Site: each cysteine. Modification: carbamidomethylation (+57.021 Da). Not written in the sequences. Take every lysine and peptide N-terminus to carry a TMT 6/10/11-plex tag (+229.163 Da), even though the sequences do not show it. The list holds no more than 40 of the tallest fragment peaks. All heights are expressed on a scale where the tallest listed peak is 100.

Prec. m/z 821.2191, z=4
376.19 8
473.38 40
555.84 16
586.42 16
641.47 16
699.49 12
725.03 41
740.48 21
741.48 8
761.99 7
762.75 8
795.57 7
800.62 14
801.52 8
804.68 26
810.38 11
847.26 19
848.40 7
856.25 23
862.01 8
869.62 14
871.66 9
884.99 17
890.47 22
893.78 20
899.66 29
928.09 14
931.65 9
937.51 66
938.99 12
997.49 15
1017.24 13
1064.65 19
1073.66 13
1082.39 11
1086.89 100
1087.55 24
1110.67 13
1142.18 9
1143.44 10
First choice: ALGLGVEQLPVVFEDVVLHQATILPK, carrying a calcium ion in place of two protons (+37.947 Da) at an undetermined site
Est. probability: 0.90
Also possible: nothing close
Protein: Fatty acid synthase (FASN, P49327)
Protein positions: 902-927
Species: Homo sapiens
Matched peaks:
* 376.19 = y1
* 473.38 = y2
* 586.42 = y3
* 699.49 = y4
* 800.62 = y5
* 871.66 = y6
* 938.99 = y14++
* 1086.89 = y17++
* 725.03 = y17+++
* 1143.44 = y18++
* 762.75 = y18+++
* 641.47 = b5
* 740.48 = b6
* 869.62 = b7
* 997.49 = b8
* 1110.67 = b9
* 1017.24 = b17++
* 1073.66 = b18++
* 1142.18 = b19++
* 1064.65 = b18-H2O++
* 741.48 = b6 iso1
* 801.52 = y5 iso1

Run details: The sample was sourced from Homo sapiens. Sample conditions: fraction: 2. Protease: trypsin. Acquisition: CID on Orbitrap Fusion Lumos. Low-resolution MS/MS; allow 0.5 m/z on fragment masses.